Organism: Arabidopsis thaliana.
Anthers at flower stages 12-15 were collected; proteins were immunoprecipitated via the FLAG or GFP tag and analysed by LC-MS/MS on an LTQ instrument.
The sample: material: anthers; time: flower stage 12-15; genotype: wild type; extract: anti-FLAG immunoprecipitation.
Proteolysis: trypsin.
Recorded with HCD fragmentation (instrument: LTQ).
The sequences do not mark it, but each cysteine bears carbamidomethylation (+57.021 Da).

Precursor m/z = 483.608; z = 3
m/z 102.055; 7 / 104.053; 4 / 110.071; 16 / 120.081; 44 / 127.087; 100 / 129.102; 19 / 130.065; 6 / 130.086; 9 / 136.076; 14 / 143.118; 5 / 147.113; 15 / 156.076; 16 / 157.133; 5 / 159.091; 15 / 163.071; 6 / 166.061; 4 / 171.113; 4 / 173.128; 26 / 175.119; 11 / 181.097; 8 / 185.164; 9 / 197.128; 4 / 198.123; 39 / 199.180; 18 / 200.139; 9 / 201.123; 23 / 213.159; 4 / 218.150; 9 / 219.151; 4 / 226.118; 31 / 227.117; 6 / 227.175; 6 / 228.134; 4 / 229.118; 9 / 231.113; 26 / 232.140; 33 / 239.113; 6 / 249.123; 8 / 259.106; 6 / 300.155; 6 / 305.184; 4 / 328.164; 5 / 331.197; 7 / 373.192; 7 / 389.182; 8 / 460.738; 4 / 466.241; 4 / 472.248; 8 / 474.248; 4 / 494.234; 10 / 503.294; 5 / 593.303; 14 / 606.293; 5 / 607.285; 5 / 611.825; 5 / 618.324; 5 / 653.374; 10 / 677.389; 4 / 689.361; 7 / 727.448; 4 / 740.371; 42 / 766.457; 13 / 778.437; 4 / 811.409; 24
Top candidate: not identified